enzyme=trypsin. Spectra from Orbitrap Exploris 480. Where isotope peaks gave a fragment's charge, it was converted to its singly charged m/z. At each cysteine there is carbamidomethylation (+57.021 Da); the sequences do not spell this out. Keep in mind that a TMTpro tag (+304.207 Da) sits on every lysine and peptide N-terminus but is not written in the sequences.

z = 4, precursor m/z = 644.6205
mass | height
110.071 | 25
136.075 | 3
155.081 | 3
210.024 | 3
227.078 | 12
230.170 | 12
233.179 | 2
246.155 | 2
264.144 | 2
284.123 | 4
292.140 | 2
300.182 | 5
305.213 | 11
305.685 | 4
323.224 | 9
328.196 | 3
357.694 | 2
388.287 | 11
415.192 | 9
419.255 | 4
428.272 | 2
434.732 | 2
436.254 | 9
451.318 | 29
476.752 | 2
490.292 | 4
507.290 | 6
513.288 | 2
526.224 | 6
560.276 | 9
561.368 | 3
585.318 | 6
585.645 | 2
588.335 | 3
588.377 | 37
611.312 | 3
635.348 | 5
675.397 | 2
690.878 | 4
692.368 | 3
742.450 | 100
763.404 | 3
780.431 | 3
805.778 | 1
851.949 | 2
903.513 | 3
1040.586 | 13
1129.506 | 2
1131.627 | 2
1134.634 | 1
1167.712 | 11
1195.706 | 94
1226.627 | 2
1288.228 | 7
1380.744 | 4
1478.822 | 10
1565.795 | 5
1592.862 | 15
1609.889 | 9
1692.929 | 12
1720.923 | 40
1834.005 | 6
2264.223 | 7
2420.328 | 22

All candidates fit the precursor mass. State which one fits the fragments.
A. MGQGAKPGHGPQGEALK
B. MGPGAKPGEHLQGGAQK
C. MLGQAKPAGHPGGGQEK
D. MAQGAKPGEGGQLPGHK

(D)

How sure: 99%
Labelled peaks: y4 (742.450) | b6 (1195.706) | b12 (1720.923) | y2 (588.377) | y1 (451.318) | Imm-H (110.071) | b11 (1592.862) | a12 (1692.929) | a6 (1167.712) | tag ion (305.213) | b9 (1478.822) | b1 (436.254) | prec++ (1288.228) | b13 (1834.005) | int PGEGGQ (526.224) | b2 (507.290) | b3 (635.348) | y11++ (690.878) | int PGE (284.123) | y11 (1380.744) | b4 (692.368) | b5 (763.404) | int PG (155.081) | int GAK (561.368) | y5++ (428.272) | b8++ (675.397) | int PGH (292.140)